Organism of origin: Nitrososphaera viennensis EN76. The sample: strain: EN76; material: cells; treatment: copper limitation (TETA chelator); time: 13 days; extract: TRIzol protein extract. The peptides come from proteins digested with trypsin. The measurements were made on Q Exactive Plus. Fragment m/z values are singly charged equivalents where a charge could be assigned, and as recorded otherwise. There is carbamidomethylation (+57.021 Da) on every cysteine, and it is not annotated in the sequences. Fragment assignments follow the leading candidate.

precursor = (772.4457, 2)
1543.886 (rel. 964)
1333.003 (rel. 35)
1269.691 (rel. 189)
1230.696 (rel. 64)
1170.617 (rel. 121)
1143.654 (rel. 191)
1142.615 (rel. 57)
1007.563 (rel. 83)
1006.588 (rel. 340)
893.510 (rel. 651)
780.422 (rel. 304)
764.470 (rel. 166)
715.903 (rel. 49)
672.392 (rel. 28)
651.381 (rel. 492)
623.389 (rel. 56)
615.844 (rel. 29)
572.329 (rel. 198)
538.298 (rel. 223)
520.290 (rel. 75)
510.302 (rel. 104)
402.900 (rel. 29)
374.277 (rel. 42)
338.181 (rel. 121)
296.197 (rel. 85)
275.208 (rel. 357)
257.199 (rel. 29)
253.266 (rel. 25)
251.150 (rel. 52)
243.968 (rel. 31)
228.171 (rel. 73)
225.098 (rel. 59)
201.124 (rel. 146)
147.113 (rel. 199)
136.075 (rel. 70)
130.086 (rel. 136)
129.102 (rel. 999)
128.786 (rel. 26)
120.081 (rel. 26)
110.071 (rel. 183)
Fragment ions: y1 +K = 147.113, y2 +K = 275.208, y3 +V = 374.277, y7 = 780.422, y9 +LI = 1006.588, y10 +H = 1143.654, y10 2+ = 572.329, y11 +S = 1230.696, y11 2+ = 615.844, y12 2+ +L = 672.392, y13 2+ +S = 715.903, b2 +LS = 201.124, b5 +LSH = 538.298, b6 +L = 651.381, b7 +I = 764.470, b8 +E = 893.510, b10 +GG = 1007.563, b11 +Y = 1170.617, b12 +V = 1269.691, y1-H2O = 129.102, y1-NH3 = 130.086, y2-H2O = 257.199, b3-H2O = 296.197, b5-H2O = 520.290, a5 = 510.302, a6 = 623.389, a11 = 1142.615, precursor = 1543.886, internal SH = 225.098, internal VK = 228.171, internal HL = 251.150, internal LSH = 338.181, imm(H) = 110.071, imm(Y) = 136.075
Top candidate: LSLSHLIEGGYVKK (near certain, 99%)
Modified residues: none
Formula: C71H118N18O20
Cleavages seen: 12 of 13
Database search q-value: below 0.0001
Source protein: NAD kinase (nadK, A0A060HGP1)
Position in protein: 304-317
Observed mass: 1542.877 Da
Order not fixed by the main ion series: none